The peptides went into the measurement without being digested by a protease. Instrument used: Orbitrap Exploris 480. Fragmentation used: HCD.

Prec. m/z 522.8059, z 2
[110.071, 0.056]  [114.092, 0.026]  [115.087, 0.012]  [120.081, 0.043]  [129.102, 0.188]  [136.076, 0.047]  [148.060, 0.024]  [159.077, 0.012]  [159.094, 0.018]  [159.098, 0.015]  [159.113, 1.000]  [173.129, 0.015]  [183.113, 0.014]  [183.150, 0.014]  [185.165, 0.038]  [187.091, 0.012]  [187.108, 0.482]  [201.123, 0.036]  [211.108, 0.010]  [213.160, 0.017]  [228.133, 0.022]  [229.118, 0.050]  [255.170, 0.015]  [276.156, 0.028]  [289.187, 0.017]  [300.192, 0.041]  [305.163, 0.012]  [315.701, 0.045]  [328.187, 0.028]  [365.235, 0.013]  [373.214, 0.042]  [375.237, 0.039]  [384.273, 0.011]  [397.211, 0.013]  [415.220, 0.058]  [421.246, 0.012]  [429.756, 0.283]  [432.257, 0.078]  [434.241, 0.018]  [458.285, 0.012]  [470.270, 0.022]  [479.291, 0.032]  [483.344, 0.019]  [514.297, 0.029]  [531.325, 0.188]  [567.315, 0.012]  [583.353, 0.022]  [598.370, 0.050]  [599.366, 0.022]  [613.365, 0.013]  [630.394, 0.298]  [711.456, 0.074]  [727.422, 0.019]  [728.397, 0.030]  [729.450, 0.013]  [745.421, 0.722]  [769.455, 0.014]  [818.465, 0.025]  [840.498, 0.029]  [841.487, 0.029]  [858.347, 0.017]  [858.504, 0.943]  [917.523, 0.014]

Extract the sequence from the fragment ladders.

Since the precursor at m/z 522.8059 has charge 2+, its neutral mass is 1043.597 Da.

y series, reading in from the C-terminus, initial value water plus a proton (19.018):
y1 148.060: +129.042 = E
y2 276.156: +128.096 = K
y3 432.257: +156.101 = R
y4 531.325: +99.068 = V
y5 630.394: +99.069 = V
y6 745.421: +115.027 = D
y7 858.504: +113.083 = L/I
From: last y ion; to: whole peptide (MH+); difference: 186.10 = a gap that fits S + V (order open)

b ladder, read from the N-terminal end, beginning with a proton (1.007):
b2 187.108: +186.101 = a gap that fits S + V (order open)
b3 300.192: +113.084 = L/I
b4 415.220: +115.028 = D
b ion 769.455: +354.235 = a gap that this step does not resolve
Remaining mass between the last b ion and MH+ - H2O: 257.14 = a gap that fits E + K, or R + T (order open)

Sequence with mass gaps: [gap 186.101]LDVVRKE. Leu and Ile weigh the same, so both are written L.

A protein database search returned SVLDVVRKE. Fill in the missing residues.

SV weighs 186.100, for the gap of 186.101.
The peptide's calculated mass is 1043.598 Da.

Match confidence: 99%
Assigned peaks: [(159.113, "a2"), (858.504, "y7"), (745.421, "y6"), (187.108, "b2"), (630.394, "y5"), (429.756, "y7++"), (531.325, "y4"), (432.257, "y3"), (415.220, "b4"), (229.118, "int LD"), (315.701, "y5++"), (373.214, "y6++"), (300.192, "b3"), (185.165, "int VL-CO"), (201.123, "int LD-CO"), (479.291, "y8++"), (728.397, "y6-NH3"), (841.487, "y7-NH3"), (840.498, "y7-H2O"), (328.187, "int VLD"), (276.156, "y2"), (148.060, "y1"), (470.270, "int DVVR"), (483.344, "int VVRK"), (213.160, "int VL"), (769.455, "b7"), (397.211, "b4-H2O"), (421.246, "y7-NH3++"), (384.273, "int VRK")]